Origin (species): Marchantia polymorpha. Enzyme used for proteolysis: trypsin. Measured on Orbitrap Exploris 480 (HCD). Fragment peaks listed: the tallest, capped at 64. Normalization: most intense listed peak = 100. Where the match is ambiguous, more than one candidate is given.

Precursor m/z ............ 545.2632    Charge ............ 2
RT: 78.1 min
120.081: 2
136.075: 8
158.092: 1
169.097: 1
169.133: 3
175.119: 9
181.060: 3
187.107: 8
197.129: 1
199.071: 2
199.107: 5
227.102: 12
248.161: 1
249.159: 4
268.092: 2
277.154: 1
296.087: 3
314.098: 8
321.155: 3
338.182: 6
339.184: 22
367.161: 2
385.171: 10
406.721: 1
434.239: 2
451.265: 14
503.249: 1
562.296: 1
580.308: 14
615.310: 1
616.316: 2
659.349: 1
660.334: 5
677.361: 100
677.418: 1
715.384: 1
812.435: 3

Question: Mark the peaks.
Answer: 175.119 y1 | 338.182 y2 | 451.265 y3 | 580.308 y4 | 677.361 y5 | 339.184 y5++ | 199.071 b2 | 314.098 b3 | 158.092 y1-NH3 | 321.155 y2-NH3 | 434.239 y3-NH3 | 562.296 y4-H2O | 659.349 y5-H2O | 660.334 y5-NH3 | 181.060 b2-H2O | 296.087 b3-H2O | 169.133 int. VP-CO | 197.129 int. VP | 199.107 int. PE-CO | 227.102 int. PE | 249.159 int. IY-CO | 277.154 int. IY | 503.249 int. PEIY | 136.075 Imm-Y

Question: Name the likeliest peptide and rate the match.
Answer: [Gln->pyro-Glu]-QSDVPEIYR (confidence 99%)